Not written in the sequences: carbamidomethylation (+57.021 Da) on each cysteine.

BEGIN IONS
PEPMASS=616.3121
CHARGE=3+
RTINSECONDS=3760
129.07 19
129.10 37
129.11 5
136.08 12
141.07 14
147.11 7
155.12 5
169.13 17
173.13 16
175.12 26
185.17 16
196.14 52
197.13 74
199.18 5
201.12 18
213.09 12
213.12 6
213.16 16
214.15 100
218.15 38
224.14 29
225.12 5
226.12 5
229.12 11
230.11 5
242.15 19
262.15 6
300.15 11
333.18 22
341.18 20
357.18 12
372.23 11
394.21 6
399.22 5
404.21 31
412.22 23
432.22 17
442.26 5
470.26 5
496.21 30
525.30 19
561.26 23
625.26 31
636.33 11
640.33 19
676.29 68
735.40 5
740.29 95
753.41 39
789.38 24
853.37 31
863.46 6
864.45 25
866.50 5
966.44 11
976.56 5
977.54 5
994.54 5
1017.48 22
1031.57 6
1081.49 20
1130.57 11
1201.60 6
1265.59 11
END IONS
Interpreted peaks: 175.12 is y1 +R, 262.15 is y2 +S, 496.21 is y4 +SM(ox), 625.26 is y5 +E, 740.29 is y6 +D, 853.37 is y7 +I, 966.44 is y8 +L, 1081.49 is y9 +D, 1265.59 is y11 +AI, 242.15 is b2 +QL, 994.54 is b9, 432.22 is y4-CH4SO, 561.26 is y5-CH4SO, 676.29 is y6-CH4SO, 1017.48 is y9-CH4SO, 1130.57 is y10-CH4SO, 1201.60 is y11-CH4SO, 224.14 is b2-H2O, 225.12 is b2-NH3, 636.33 is b6-NH3, 863.46 is b8-H2O, 864.45 is b8-NH3, 976.56 is b9-H2O, 977.54 is b9-NH3, 214.15 is a2, 300.15 is int(AID), 341.18 is int(PDK), 412.22 is int(PDKA), 525.30 is int(PDKAI), 640.33 is int(PDKAID), 129.11 is imm. R
ID: QLPDKAIDLIDESM(ox)SR
P(correct): 99%
Other possibilities: none close
Modifications: oxidation on M14
Formula: C77H131N21O29S
Matched intensity: 56%
Backbone bonds with an ion: 10 of 15
Observed mass: 1845.914 Da
Order not fixed by the main ion series: Q1-L2, P3-K5, A6-I7, S13-M14

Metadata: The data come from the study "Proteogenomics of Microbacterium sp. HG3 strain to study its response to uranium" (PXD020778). Sample from Microbacterium sp. Conditions of this sample: strain: HG3. Proteolysis was carried out with trypsin. Source instrument: Q Exactive HF.